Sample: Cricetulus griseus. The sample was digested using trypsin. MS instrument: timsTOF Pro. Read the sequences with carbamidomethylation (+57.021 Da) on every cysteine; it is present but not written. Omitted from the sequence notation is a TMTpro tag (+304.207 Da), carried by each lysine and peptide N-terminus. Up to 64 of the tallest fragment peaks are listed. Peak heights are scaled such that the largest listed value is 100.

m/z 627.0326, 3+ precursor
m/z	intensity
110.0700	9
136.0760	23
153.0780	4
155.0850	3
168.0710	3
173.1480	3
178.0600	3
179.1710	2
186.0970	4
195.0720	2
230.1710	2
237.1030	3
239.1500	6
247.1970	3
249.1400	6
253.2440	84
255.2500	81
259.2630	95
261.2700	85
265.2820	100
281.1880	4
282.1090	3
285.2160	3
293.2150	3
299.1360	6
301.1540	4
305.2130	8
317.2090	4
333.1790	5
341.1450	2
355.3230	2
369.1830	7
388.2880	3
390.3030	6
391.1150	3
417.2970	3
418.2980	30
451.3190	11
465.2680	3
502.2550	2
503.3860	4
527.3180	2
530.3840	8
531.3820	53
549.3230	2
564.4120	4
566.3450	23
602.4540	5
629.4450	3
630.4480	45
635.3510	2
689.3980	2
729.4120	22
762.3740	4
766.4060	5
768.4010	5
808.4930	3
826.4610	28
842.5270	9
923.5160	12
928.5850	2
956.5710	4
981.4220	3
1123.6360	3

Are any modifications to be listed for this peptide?
None.

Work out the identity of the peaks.
451.3190: y1; 566.3450: y2; 729.4120: y3; 826.4610: y4; 923.5160: y5; 418.2980: b1; 531.3820: b2; 630.4480: b3; 842.5270: b5; 956.5710: b6; 549.3230: y2-NH3; 390.3030: a1; 503.3860: a2; 602.4540: a3; 136.0760: Imm-Y; 305.2130: whole tag

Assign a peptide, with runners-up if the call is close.
LIVPDNPPYDK (99%)

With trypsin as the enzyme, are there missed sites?
No.